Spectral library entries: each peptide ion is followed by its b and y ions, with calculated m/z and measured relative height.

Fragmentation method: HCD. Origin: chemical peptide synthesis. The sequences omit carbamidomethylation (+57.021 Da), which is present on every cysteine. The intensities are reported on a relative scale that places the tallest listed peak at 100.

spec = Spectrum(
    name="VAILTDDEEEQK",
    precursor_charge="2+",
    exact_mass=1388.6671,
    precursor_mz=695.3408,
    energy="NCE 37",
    msms=[(171.1128,100,"b(2)"),(284.1969,54,"b(3)"),(993.4007,38,"y(8)"),(275.1714,25,"y(2)"),(1106.4847,22,"y(9)"),(533.2566,17,"y(4)"),(892.3530,17,"y(7)"),(404.2140,16,"y(3)"),(662.2991,14,"y(5)"),(777.3261,14,"y(6)"),(147.1128,9,"y(1)"),(1219.5688,4,"y(10)"),(397.2809,2,"b(4)"),(1290.6060,2,"y(11)")]
)

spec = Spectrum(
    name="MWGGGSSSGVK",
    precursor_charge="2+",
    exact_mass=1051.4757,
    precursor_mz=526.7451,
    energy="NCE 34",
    msms=[(735.3632,100,"y(9)"),(921.4424,19,"y(10)"),(678.3417,13,"y(8)"),(318.1271,10,"b(2)"),(147.1128,6,"y(1)"),(303.2027,6,"y(3)"),(390.2347,6,"y(4)"),(477.2667,6,"y(5)"),(621.3203,6,"y(7)"),(246.1812,2,"y(2)"),(375.1485,2,"b(3)"),(564.2988,2,"y(6)")]
)

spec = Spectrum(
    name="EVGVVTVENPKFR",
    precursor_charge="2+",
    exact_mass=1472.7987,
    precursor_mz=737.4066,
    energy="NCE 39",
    msms=[(990.5367,100,"y(8)"),(1089.6051,82,"y(9)"),(286.1397,53,"b(3)"),(661.3780,43,"y(5)"),(790.4206,42,"y(6)"),(547.3351,39,"y(4)"),(889.4890,36,"y(7)"),(229.1183,29,"b(2)"),(1245.6949,26,"y(11)"),(175.1190,17,"y(1)"),(385.2082,17,"b(4)"),(322.1874,12,"y(2)"),(495.7720,6,"y(8)^2+"),(445.2481,4,"y(7)^2+"),(1188.6736,4,"y(10)"),(450.2823,3,"y(3)"),(545.3062,2,"y(9)^2+"),(395.7140,1,"y(6)^2+"),(484.2766,1,"b(5)"),(585.3243,1,"b(6)")]
)

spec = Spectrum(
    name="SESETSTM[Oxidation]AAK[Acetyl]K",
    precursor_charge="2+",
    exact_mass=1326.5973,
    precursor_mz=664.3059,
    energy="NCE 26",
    msms=[(217.0819,100,"b(2)"),(895.4553,86,"y(8)"),(794.4077,70,"y(7)"),(1111.5299,70,"y(10)"),(459.2926,39,"y(4)"),(707.3756,38,"y(6)"),(147.1128,29,"y(1)"),(1024.4979,29,"y(9)"),(304.1139,28,"b(3)"),(448.2313,25,"y(8)^2+"),(317.2183,22,"y(2)"),(556.2686,21,"y(10)^2+"),(388.2554,18,"y(3)")]
)

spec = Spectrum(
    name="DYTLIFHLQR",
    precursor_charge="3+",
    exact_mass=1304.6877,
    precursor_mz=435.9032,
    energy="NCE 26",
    msms=[(514.3060,100,"y(8)^2+"),(700.3889,50,"y(5)"),(407.2401,48,"y(6)^2+"),(463.7822,40,"y(7)^2+"),(350.6981,29,"y(5)^2+"),(553.3205,26,"y(4)"),(813.4730,26,"y(6)"),(416.2616,19,"y(3)"),(279.0975,18,"b(2)"),(277.1639,14,"y(4)^2+"),(303.1775,7,"y(2)"),(175.1190,4,"y(1)"),(380.1452,4,"b(3)"),(595.8376,2,"y(9)^2+"),(926.5571,2,"y(7)")]
)

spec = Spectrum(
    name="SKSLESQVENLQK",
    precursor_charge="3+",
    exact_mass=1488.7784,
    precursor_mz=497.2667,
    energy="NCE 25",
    msms=[(631.3409,100,"y(5)"),(730.4094,74,"y(6)"),(760.3835,41,"b(7)"),(545.2930,27,"b(5)"),(502.2984,26,"y(4)"),(380.6954,13,"b(7)^2+"),(147.1128,12,"y(1)"),(365.7083,11,"y(6)^2+"),(216.1343,10,"b(2)"),(316.1741,9,"y(5)^2+"),(416.2504,9,"b(4)"),(859.4520,8,"b(8)"),(275.1714,7,"y(2)"),(316.6661,7,"b(6)^2+"),(388.2554,7,"y(3)"),(273.1501,5,"b(5)^2+"),(473.2536,5,"y(8)^2+"),(430.2296,4,"b(8)^2+"),(594.3170,4,"y(10)^2+"),(608.3144,3,"b(11)^2+"),(858.4680,3,"y(7)"),(945.5000,3,"y(8)"),(303.1663,2,"b(3)"),(429.7376,2,"y(7)^2+"),(551.7724,2,"b(10)^2+"),(988.4946,2,"b(9)"),(1102.5375,2,"b(10)")]
)

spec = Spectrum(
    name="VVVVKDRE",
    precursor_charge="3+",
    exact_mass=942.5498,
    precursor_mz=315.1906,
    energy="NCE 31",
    msms=[(646.3519,100,"y(5)"),(547.2834,98,"y(4)"),(199.1441,38,"b(2)"),(419.1885,28,"y(3)"),(304.1616,26,"y(2)"),(323.6796,23,"y(5)^2+"),(373.2138,17,"y(6)^2+"),(745.4203,13,"y(6)"),(274.1454,9,"y(4)^2+"),(422.7480,7,"y(7)^2+")]
)